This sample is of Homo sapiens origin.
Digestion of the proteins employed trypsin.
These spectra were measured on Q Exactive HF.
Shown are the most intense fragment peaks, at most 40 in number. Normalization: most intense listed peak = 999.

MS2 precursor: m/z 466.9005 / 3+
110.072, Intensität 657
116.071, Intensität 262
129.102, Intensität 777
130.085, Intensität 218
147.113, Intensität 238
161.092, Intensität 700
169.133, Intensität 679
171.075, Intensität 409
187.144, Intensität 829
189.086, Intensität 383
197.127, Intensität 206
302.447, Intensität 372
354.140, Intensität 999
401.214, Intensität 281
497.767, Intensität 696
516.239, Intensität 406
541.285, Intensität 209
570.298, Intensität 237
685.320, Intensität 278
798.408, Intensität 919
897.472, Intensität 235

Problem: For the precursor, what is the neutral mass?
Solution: 1397.680 Da, from (m/z − 1.00728) × 3.

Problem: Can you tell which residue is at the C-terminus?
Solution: Lysine [K].

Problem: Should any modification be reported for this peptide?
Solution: No, none to report.

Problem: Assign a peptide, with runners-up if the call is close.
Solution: {"TSESPVIDHQGTK": 0.99}

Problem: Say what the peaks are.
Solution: y1 at 147.113, y5 at 570.298, y6 at 685.320, y7 at 798.408, y8 at 897.472, y9^2 at 497.767, y10^2 at 541.285, b2 at 189.086, y1-18 at 129.102, y1-17 at 130.085, y2-17^2 at 116.071, b2-18 at 171.075, a2 at 161.092, int(PV-28) at 169.133, int(PV) at 197.127, imm(H) at 110.072

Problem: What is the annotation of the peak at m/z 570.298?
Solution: The ion y5 gives the peak at m/z 570.298; it corresponds to the last 5 residues (HQGTK), charge 1+.

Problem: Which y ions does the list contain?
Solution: y1, y5, y6, y7, y8, y9 and y10.